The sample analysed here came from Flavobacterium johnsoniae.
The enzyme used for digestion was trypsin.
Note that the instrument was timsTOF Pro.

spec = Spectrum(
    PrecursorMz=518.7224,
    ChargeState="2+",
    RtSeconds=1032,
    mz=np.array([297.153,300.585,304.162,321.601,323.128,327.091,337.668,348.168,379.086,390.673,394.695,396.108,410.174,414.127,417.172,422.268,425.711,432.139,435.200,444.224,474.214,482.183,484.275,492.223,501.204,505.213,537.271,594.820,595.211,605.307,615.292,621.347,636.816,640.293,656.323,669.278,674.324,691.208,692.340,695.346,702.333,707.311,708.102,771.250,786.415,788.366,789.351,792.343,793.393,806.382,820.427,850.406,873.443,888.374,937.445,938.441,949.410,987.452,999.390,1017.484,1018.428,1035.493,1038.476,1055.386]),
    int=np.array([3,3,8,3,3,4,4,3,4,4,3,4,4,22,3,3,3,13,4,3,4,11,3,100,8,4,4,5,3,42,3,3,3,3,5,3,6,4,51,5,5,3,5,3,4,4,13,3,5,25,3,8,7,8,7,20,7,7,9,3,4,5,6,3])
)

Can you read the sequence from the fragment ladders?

The precursor, m/z 518.7224 with charge state 2+, has neutral mass 1035.430 Da.

Reading the y ions from the C-terminus, with water plus a proton (19.018) as the start:
y2 304.162: +285.144 = a gap (could be E + R, or V + W, in either order)
y3 435.200: +131.038 = M
y4 492.223: +57.023 = G
y5 605.307: +113.084 = L/I
y6 692.340: +87.033 = S
y7 806.382: +114.042 = N
Difference between MH+ and the last y ion: 230.06 = perhaps D + D

Partial sequence: (230.06 Da)NSLGM(285.144 Da). I and L are not distinguished.

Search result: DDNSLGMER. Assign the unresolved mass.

DD accounts for the 230.06 gap (calc. 230.054).
ER accounts for the 285.144 gap (calc. 285.144).
Its calculated mass is 1035.429 Da, and the precursor gives 1035.430.

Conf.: 99%
Peak assignments:
304.16,y2
327.09,b3-H2O
337.67,y6-H2O++
414.13,b4-H2O
432.14,b4
435.20,y3
474.21,y4-H2O
492.22,y4
605.31,y5
674.32,y6-H2O
692.34,y6
788.37,y7-H2O
789.35,y7-NH3
806.38,y7